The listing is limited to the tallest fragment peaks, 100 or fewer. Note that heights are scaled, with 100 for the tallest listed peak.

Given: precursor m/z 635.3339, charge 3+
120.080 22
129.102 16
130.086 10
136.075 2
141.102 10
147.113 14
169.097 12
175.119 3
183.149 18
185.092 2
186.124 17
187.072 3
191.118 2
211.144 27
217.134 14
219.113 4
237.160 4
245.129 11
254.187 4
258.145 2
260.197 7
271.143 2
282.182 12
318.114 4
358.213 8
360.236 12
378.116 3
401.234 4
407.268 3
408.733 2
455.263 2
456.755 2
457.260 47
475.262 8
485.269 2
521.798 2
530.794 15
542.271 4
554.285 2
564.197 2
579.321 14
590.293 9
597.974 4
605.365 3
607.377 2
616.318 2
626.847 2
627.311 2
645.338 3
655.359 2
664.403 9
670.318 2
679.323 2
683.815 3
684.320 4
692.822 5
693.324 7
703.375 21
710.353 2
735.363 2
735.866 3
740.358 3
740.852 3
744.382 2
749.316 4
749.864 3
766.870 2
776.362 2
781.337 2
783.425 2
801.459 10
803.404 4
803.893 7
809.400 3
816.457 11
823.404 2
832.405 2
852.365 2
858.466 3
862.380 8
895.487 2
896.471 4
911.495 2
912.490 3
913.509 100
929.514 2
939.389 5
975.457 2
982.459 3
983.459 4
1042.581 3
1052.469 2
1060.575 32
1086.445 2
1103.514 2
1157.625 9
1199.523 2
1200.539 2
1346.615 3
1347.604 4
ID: LK[Carbamidomethyl]GEMMDLQHGSLFLK
Confidence: moderate
Other candidates: [Carbamidomethyl]-LKGEMMDLQHGSLFLK (very weak)
The peaks do not settle the modification site.
Matched peaks, taking the likeliest candidate: y1 at 147.113 | y2 at 260.197 | y3 at 407.268 | y5 at 607.377 | y6 at 664.403 | y7 at 801.459 | y7(2+) at 401.234 | y8 at 929.514 | y9(2+) at 521.798 | y10 at 1157.625 | y10(2+) at 579.321 | y12(2+) at 710.353 | y14(2+) at 803.404 | b4 at 485.269 | b5 at 616.318 | b7 at 862.380 | b8 at 975.457 | b9 at 1103.514 | b12(2+) at 692.822 | y1-H2O at 129.102 | y1-NH3 at 130.086 | y8-H2O at 911.495 | y8-NH3 at 912.490 | y8-NH3(2+) at 456.755 | b2-NH3 at 282.182 | b2-H2O(2+) at 141.102 | b12-H2O(2+) at 683.815 | b12-NH3(2+) at 684.320 | b13-H2O(2+) at 740.358 | b13-NH3(2+) at 740.852 | internal-GSL at 258.145 | internal-MMD at 378.116 | immonium F at 120.080 | b12(2+) M+1 at 693.324

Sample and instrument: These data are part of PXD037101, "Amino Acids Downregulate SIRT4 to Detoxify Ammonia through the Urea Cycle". The biological source of the sample is Mus musculus. The sample: material: liver; extract: carbamyl-lysine peptide immunoenrichment. Protein digestion was performed with trypsin. These are HCD spectra acquired on Orbitrap Fusion Lumos.